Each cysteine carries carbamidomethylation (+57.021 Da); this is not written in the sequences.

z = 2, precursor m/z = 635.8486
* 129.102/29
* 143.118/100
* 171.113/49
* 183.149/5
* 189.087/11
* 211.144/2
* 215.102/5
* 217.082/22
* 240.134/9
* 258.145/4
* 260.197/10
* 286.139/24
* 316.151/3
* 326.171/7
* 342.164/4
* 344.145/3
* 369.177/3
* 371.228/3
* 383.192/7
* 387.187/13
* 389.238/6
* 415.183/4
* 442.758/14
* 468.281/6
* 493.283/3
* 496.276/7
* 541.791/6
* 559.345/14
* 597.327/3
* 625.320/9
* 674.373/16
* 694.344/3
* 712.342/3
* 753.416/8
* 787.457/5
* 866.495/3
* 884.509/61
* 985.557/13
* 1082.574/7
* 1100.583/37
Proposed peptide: AVDTPIDGIEKL
Reliability: secure, 99%
Mods: none | Theoretical neutral mass: 1269.6816 Da | Explained intensity: 89% | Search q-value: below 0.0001 | Observed mass: 1269.683 Da | Stretches of unproven order: A1-V2, G8-I9, K11-L12
Fragment ions:
143.12: a2
171.11: b2
183.15: int(PI-28)
189.09: int(DT-28)
211.14: int(PI)
215.10: int(VD)
217.08: int(DT)
258.15: a3
260.20: y2
286.14: b3
316.15: int(VDT)
326.17: int(PID)
369.18: b4-18
371.23: y3-18
383.19: int(PIDG)
387.19: b4
389.24: y3
415.18: int(DGIE)
442.76: y8(2+)
493.28: y9(2+)
496.28: int(PIDGI)
541.79: y10-18(2+)
559.35: y5
597.33: b6
625.32: int(PIDGIE)
674.37: y6
694.34: b7-18
787.46: y7
866.50: y8-18
884.51: y8
985.56: y9
1082.57: y10-18
1100.58: y10

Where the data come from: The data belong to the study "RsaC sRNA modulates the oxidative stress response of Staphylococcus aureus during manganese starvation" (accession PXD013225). Source organism: Staphylococcus aureus. Experimental condition: material: cytoplasmic proteins; method: label-free nanoLC-MS/MS. The protein sample was treated with trypsin for digestion.